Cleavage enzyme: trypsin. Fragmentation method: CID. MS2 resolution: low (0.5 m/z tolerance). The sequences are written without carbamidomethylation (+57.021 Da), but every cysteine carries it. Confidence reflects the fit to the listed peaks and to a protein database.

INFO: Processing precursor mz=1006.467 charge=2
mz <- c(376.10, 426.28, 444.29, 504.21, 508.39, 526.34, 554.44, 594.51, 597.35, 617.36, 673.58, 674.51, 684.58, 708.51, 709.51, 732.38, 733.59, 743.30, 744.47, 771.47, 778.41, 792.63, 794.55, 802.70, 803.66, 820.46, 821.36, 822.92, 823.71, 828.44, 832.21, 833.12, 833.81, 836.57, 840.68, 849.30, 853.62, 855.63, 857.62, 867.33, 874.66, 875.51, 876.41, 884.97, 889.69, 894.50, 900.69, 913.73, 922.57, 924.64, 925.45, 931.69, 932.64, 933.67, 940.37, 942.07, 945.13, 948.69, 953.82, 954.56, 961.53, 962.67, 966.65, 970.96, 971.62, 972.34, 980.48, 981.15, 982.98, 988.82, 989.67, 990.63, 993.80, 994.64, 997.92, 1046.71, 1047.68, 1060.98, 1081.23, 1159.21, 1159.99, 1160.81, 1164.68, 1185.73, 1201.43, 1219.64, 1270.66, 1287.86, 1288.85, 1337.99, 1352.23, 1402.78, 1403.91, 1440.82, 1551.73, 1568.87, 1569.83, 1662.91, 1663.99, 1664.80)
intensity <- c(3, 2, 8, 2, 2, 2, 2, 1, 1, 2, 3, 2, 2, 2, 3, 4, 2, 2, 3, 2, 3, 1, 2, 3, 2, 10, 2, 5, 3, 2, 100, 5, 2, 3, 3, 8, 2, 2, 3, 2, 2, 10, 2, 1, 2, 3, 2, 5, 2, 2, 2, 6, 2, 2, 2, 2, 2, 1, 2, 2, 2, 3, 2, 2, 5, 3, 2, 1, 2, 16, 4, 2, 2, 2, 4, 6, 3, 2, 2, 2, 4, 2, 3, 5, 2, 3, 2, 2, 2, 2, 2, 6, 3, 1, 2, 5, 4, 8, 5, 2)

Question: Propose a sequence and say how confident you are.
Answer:
1. WYPYDQLDEETQPTVK (99%)

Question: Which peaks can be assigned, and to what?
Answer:
444.29	y4
673.58	y6
674.51	y6 iso1
802.70	y7
832.21	y14++
836.57	b6-NH3
853.62	b6
931.69	y8
932.64	y8 iso1
966.65	b7
1046.71	y9
1047.68	y9 iso1
1287.86	y11
1288.85	y11 iso1
1402.78	y12
1403.91	y12 iso1
1568.87	b12
1569.83	b12 iso1
1662.91	y14
1663.99	y14 iso1